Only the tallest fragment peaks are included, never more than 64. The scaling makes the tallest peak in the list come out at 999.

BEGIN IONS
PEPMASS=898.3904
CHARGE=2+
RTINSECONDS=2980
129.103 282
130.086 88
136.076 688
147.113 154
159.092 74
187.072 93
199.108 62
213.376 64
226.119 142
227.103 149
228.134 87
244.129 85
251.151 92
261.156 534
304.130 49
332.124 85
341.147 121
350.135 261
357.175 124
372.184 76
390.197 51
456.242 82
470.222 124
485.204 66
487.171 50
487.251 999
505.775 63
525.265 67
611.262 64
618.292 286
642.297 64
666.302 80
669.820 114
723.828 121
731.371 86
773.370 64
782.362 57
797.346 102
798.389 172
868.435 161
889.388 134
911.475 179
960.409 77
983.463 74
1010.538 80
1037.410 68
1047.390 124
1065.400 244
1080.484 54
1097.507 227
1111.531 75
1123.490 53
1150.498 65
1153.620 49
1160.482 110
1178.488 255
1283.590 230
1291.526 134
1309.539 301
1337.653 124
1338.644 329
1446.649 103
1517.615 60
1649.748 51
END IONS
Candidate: EGYYWNDHIMPENK (prob. 99%)
Modified residues: none | Error: -0.5 ppm | Matched intensity: 74% | Cleavages seen: 12 of 13 | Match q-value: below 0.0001 | Neutral mass: 1794.766 Da
Annotated peaks: 147.113: y1+, 261.156: y2+, 390.197: y3+, 487.251: y4+, 618.292: y5+, 731.371: y6+, 868.435: y7+, 983.463: y8+, 1097.507: y9+, 1283.590: y10+, 642.297: y10++, 1446.649: y11+, 723.828: y11++, 187.072: b2+, 350.135: b3+, 1065.400: b8+, 1178.488: b9+, 1309.539: b10+, 129.103: y1-H2O+, 130.086: y1-NH3+, 244.129: y2-NH3+, 372.184: y3-H2O+, 470.222: y4-NH3+, 1080.484: y9-NH3+, 332.124: b3-H2O+, 1047.390: b8-H2O+, 1160.482: b9-H2O+, 1291.526: b10-H2O+, 1517.615: b12-H2O+, 1037.410: a8+, 1150.498: a9+, 889.388: precursor-H2O++, 199.108: internal PE-CO, 227.103: internal PE, 251.151: internal HI, 341.147: internal PEN, 136.076: Imm-Y, 159.092: Imm-W

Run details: Taxon: Maribacter sp. MAR_2009_72. Sample details: strain: MAR_2009_72 (DSM 29384); material: cells; medium: HaHa_100V with 0.3 g/L casamino acids; treatment: galactose; dose: 2 g/L; time: harvest at OD600 0.25. The digestion used trypsin. Precursors were fragmented using HCD; instrument: Q Exactive HF.